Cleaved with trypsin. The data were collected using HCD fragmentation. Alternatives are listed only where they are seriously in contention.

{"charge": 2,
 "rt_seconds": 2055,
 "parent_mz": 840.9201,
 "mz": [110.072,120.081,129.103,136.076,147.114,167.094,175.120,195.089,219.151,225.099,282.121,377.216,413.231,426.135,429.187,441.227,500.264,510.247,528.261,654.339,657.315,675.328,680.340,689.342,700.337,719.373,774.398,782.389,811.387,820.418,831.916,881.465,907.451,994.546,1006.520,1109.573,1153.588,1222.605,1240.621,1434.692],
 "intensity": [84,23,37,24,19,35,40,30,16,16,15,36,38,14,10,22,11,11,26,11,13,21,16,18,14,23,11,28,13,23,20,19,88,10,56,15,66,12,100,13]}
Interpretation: VFGHSFVSTGGIDTTR
Estimated probability: 0.99
PTMs: none; Chemical formula: C74H113N21O24; Calculated monoisotopic mass: 1679.8267 Da; Mass error: -0.6 ppm; Cleavages seen: 11 of 15; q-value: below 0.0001; Order not shown by the fragments: V1-F2, G11-D13
What each peak is:
1240.621 y12
907.451 y9
110.072 immonium H
1153.588 y11
1006.520 y10
175.120 y1
413.231 a4
377.216 y3
167.094 internal GH-CO
195.089 internal GH
782.389 y15-H2O 2+
528.261 b5
719.373 y7
820.418 y8
120.081 immonium F
441.227 b4
675.328 b6
831.916 precursor-H2O 2+
689.342 y13 2+
225.099 internal HS
219.151 a2
680.340 y13-H2O 2+
282.121 internal GHS
657.315 b6-H2O
1434.692 y14
1222.605 y12-H2O
774.398 b7
500.264 a5
510.247 b10 2+
429.187 internal FGHS